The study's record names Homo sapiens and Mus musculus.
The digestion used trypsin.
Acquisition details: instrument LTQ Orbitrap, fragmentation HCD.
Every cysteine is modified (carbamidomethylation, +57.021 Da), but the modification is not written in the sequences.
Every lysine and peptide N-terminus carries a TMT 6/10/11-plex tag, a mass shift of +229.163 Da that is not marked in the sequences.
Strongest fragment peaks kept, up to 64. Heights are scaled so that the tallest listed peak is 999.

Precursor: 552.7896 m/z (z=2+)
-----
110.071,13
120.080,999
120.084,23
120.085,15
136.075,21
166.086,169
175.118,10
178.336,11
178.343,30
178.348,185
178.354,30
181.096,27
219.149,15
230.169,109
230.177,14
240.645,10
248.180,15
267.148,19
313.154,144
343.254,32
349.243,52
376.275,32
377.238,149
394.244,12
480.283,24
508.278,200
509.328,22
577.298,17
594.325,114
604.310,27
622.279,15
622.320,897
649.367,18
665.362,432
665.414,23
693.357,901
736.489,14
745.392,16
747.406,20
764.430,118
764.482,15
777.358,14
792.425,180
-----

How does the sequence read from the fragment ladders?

The precursor at m/z 552.7896 with charge 2+ has a neutral mass of 1103.565 Da.

b ladder from the N-terminus, baseline proton = 1.007:
b1 377.238: +376.231 = F with the terminal +229.16
b2 508.278: +131.040 = M
b3 622.320: +114.042 = N
b4 693.357: +71.037 = A
b5 792.425: +99.068 = V
Remainder from the last b ion to MH+ minus water: 294.14 = a mass that would fit F + F

Reading, N- to C-terminus: FMNAV<gap 294.14> (unresolved stretches are given as masses).

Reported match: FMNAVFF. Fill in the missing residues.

The gap of 294.14 is FF, calculated 294.137.
The peptide's calculated mass is 1103.568 Da.

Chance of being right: 0.98
Identified fragments:
m/z 166.086: y(1)
m/z 313.154: y(2)
m/z 377.238: b(1)
m/z 508.278: b(2)
m/z 622.320: b(3)
m/z 693.357: b(4)
m/z 792.425: b(5)
m/z 604.310: b(3)-H2O
m/z 349.243: a(1)
m/z 480.283: a(2)
m/z 594.325: a(3)
m/z 665.362: a(4)
m/z 764.430: a(5)
m/z 120.080: F immonium
m/z 230.169: intact tag